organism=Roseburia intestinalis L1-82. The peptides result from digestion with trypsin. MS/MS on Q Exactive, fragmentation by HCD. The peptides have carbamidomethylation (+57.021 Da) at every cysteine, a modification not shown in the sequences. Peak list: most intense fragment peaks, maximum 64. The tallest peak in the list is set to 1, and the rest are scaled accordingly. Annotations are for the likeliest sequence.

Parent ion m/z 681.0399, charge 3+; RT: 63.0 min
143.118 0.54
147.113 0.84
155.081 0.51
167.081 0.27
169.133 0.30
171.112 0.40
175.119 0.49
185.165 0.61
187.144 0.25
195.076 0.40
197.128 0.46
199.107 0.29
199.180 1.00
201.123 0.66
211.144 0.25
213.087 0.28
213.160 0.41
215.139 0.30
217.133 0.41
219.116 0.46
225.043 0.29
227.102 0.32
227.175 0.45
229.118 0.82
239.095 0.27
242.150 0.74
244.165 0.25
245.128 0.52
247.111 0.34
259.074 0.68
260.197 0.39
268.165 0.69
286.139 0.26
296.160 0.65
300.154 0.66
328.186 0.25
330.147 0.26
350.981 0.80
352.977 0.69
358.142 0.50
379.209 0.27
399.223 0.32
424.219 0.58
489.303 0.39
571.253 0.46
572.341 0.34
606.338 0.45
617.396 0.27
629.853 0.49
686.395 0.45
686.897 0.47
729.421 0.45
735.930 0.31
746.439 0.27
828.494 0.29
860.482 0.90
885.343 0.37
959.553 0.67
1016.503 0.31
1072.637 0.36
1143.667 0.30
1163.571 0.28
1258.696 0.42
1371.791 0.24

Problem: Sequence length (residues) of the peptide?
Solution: The peptide is 19 residues long.

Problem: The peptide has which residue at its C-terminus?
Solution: K, that is, lysine.

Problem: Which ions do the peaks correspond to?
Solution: 147.113: y1+, 155.081: a2+, 242.150: GAI internal, 260.197: y2+, 268.165: a3+, 296.160: b3+, 300.154: LDA internal, 328.186: VLD internal, 399.223: VLDA internal, 424.219: b4+, 489.303: y5+, 571.253: b5+, 572.341: y11++, 617.396: y6+, 629.853: y12++, 686.395: y13++, 686.897: y13++ isotope, 729.421: y7-NH3+, 735.930: y14++, 746.439: y7+, 860.482: y8+, 959.553: y9+, 1072.637: y10+, 1143.667: y11+, 1258.696: y12+, 1371.791: y13+

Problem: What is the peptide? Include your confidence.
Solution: (-17.03)-QAIQM(+15.99)VLDALVNEKTGAIK (firm)

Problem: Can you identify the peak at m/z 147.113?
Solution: The signal at m/z 147.113 is annotated y1+: the last residue (K), charge 1+.

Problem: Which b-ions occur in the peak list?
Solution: b3, b4 and b5.

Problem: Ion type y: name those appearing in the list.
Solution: y1, y2, y5, y6, y7, y8, y9, y10, y11, y12, y13 and y14.

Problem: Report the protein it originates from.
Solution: Acetate kinase (ackA, C7GEX0), residues 61 to 79.